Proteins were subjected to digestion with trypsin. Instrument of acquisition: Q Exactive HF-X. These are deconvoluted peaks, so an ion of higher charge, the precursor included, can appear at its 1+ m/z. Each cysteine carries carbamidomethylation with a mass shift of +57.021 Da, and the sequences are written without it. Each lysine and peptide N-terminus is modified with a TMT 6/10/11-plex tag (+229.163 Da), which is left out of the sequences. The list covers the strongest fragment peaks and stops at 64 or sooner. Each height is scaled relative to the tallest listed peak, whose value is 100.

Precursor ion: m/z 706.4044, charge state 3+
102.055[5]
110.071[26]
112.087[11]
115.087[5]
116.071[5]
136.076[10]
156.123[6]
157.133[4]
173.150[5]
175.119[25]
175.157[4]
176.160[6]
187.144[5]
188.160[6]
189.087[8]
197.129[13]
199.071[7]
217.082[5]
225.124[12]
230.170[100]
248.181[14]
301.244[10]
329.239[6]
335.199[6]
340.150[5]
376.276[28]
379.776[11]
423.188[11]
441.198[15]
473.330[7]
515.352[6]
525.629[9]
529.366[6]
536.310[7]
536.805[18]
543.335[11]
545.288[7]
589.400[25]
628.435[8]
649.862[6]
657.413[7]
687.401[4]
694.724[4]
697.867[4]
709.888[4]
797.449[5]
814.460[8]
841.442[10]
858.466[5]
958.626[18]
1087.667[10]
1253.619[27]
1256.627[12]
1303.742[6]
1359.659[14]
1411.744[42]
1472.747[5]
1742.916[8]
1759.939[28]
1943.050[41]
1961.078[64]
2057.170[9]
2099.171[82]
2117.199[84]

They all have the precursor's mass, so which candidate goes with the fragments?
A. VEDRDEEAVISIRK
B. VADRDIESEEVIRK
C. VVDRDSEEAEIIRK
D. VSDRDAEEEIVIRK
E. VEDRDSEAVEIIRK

C, peptide VVDRDSEEAEIIRK. Compare the matched b and y ions: 3 for A, 3 for B, 11 for C, 4 for D and 5 for E.

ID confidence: 0.99
Fragment matches: 102.055 Imm-E; 112.087 Imm-R-17; 230.170 intact tag; 301.244 a(1); 329.239 b(1); 376.276 y(1); 379.776 y(4)^2; 515.352 y(2)-17; 525.629 y(11)^3; 543.335 b(3); 628.435 y(3)-17; 709.888 y(10)^2; 814.460 b(5); 958.626 y(6); 1087.667 y(7); 1303.742 y(9); 1359.659 b(10); 1472.747 b(11); 2117.199 precursor